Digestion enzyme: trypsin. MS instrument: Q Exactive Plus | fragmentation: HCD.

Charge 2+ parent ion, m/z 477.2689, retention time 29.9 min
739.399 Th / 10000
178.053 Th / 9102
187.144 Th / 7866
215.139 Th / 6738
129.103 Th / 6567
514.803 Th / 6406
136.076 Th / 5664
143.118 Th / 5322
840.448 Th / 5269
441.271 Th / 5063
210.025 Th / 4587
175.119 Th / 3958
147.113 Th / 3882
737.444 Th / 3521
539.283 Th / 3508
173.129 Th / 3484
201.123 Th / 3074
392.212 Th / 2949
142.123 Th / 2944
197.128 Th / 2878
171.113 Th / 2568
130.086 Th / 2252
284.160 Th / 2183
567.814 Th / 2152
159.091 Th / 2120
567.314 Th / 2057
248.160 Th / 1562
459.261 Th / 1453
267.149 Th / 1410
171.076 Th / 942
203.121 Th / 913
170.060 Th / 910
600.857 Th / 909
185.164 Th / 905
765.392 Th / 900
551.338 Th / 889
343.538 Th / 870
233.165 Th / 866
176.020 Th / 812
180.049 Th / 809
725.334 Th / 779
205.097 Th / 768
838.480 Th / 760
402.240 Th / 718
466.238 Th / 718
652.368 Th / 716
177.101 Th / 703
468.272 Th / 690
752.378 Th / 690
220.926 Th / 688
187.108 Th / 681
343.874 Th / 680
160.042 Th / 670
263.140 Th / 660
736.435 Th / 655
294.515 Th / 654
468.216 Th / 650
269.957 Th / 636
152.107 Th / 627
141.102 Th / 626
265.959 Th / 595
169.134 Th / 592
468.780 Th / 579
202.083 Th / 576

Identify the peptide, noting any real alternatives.
1. ITSLFGSTK (prob. 0.99)

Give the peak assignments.
y1-H2O 129.103; y1-NH3 130.086; y1 147.113; a2 187.144; b2-H2O 197.128; b2 215.139; y2 248.160; b3-H2O 284.160; y4 392.212; y5 539.283; y6 652.368; y7 739.399; y8 840.448

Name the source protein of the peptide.
Biogenesis of lysosome-related organelles complex 1 subunit 7 (DDB_G0283001, Q54RP3), residues 201 to 209.

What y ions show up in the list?
y1, y2, y4, y5, y6, y7 and y8.